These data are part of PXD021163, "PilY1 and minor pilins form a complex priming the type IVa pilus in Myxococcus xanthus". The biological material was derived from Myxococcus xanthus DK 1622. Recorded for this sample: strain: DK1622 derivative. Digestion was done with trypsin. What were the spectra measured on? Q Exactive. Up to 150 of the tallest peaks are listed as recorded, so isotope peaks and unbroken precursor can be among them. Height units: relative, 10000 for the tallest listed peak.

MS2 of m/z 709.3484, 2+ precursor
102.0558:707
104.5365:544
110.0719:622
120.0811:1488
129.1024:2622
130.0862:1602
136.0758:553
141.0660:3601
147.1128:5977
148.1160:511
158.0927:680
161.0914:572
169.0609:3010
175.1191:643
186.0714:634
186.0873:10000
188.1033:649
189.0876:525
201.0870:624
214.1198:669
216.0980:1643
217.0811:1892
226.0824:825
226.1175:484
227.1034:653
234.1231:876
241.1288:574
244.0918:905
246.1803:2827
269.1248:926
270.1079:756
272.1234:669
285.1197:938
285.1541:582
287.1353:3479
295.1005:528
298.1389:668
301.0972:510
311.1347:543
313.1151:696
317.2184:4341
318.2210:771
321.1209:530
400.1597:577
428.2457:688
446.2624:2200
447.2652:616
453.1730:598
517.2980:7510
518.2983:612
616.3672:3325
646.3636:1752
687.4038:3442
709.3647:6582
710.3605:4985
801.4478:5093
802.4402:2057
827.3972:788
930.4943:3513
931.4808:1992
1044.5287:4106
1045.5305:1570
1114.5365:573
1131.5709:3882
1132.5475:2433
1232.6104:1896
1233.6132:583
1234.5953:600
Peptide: ANTSNENAVAEAVK (99%)
Mods: none
Molecular formula: C57H96N18O24
Calculated mass: 1416.6845 Da
Precursor mass error: -1.6 ppm
Bond coverage: 12 of 13
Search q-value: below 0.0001
Protein: Knr4/Smi1-like domain-containing protein (MXAN_1627, Q1DBU4)
Location: 2-15
Observed mass: 1416.682 Da
What each peak is:
- b(2), 186.0873
- y(5), 517.2980
- y(1), 147.1128
- y(8), 801.4478
- y(3), 317.2184
- y(10), 1044.5287
- y(11), 1131.5709
- y(9), 930.4943
- b(3), 287.1353
- y(7), 687.4038
- y(6), 616.3672
- b(2)-NH3, 169.0609
- y(2), 246.1803
- y(1)-H2O, 129.1024
- y(4), 446.2624
- y(12), 1232.6104
- NT internal, 216.0980
- y(1)-NH3, 130.0862
- y(10) isotope, 1045.5305
- b(3)-H2O, 269.1248
- NE internal, 244.0918
- NE-H2O internal, 226.0824
- y(3) isotope, 318.2210
- b(3)-NH3, 270.1079
- imm E, 102.0558
- y(4)-H2O, 428.2457
- a(2), 158.0927
- AEA internal, 272.1234
- NT-CO internal, 188.1033
- AE internal, 201.0870
- y(4) isotope, 447.2652
- y(5) isotope, 518.2983
- y(12) isotope, 1233.6132
- NAV internal, 285.1541
- y(11)-NH3, 1114.5365
- TS-CO internal, 161.0914
- TS internal, 189.0876
- y(1) isotope, 148.1160